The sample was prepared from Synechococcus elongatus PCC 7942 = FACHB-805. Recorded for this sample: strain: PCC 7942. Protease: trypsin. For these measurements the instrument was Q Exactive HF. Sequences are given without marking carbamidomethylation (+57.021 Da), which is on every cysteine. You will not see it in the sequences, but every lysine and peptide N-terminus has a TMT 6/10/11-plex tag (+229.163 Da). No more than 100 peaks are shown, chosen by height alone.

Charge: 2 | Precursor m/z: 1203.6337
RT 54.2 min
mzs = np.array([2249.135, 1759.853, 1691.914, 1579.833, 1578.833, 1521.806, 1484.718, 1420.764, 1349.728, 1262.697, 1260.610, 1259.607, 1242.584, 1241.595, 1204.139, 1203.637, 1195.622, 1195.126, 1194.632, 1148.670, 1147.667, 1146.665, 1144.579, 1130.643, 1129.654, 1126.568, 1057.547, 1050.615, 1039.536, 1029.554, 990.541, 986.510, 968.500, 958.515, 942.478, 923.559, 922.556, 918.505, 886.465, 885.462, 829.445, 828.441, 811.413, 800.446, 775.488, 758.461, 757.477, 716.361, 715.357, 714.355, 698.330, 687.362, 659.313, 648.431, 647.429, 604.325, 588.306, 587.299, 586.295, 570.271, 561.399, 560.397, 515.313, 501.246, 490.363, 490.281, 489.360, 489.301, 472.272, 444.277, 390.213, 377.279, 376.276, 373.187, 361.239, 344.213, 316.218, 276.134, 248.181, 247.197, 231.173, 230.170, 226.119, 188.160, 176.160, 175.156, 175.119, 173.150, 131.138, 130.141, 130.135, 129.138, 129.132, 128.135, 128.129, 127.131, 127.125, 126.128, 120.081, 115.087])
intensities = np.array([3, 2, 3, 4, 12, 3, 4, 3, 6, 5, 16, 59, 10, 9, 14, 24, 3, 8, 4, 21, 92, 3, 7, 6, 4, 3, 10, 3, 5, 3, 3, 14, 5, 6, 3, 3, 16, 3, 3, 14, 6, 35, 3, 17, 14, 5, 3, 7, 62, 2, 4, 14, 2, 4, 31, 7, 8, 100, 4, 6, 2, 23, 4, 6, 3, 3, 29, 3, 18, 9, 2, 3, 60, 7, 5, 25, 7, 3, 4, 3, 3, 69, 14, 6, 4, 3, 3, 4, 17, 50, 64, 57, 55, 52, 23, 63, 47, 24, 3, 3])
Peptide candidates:
- NQDQIGTASDPQFQSALK (prob. 0.99)
Modifications: only the fixed ones
Bond coverage: 17 of 17
From protein: Carboxyl-terminal-processing protease (Synpcc7942_0712, Q31QC5)
Organism: Synechococcus elongatus
Neutral mass: 2405.253 Da
Order not shown by the fragments: none
Fragment matches: 376.276 [y1 +K]; 489.360 [y2 +L]; 560.397 [y3 +A]; 647.429 [y4 +S]; 775.488 [y5 +Q]; 922.556 [y6 +F]; 1050.615 [y7 +Q]; 1147.667 [y8 +P]; 1262.697 [y9 +D]; 1349.728 [y10 +S]; 1420.764 [y11 +A]; 1521.806 [y12 +T]; 1578.833 [y13 +G]; 1691.914 [y14 +I]; 344.213 [b1 +N]; 472.272 [b2 +Q]; 587.299 [b3 +D]; 715.357 [b4 +Q]; 828.441 [b5 +I]; 885.462 [b6 +G]; 986.510 [b7 +T]; 1057.547 [b8 +A]; 1144.579 [b9 +S]; 1259.607 [b10 +D]; 1484.718 [b12 +PQ]; 1759.853 [b14 +FQ]; 757.477 [y5-H2O]; 758.461 [y5-NH3]; 1129.654 [y8-H2O]; 1130.643 [y8-NH3]; 570.271 [b3-NH3]; 698.330 [b4-NH3]; 811.413 [b5-NH3]; 968.500 [b7-H2O]; 1039.536 [b8-H2O]; 1126.568 [b9-H2O]; 1241.595 [b10-H2O]; 1242.584 [b10-NH3]; 316.218 [a1]; 444.277 [a2]; 687.362 [a4]; 800.446 [a5]; 958.515 [a7]; 1029.554 [a8]; 1194.632 [parent-H2O++]; 1195.126 [parent-NH3++]; 1203.637 [parent++]; 226.119 [PQ internal]; 276.134 [QF internal]; 373.187 [PQF internal]; 501.246 [PQFQ internal]; 659.313 [PQFQSA internal]; 120.081 [F immonium]; 230.170 [intact tag]; 126.128 [tag reporter]; 127.125 [tag reporter]; 127.131 [tag reporter]; 128.129 [tag reporter]; 128.135 [tag reporter]; 129.132 [tag reporter]; 129.138 [tag reporter]; 130.135 [tag reporter]; 130.141 [tag reporter]; 131.138 [tag reporter]; 231.173 [intact tag M+1]; 377.279 [y1 M+1]; 490.363 [y2 M+1]; 561.399 [y3 M+1]; 588.306 [b3 M+1]; 648.431 [y4 M+1]; 716.361 [b4 M+1]; 829.445 [b5 M+1]; 886.465 [b6 M+1]; 923.559 [y6 M+1]; 1148.670 [y8 M+1]; 1195.622 [parent-NH3++ M+1]; 1204.139 [parent++ M+1]; 1260.610 [b10 M+1]; 1579.833 [y13 M+1]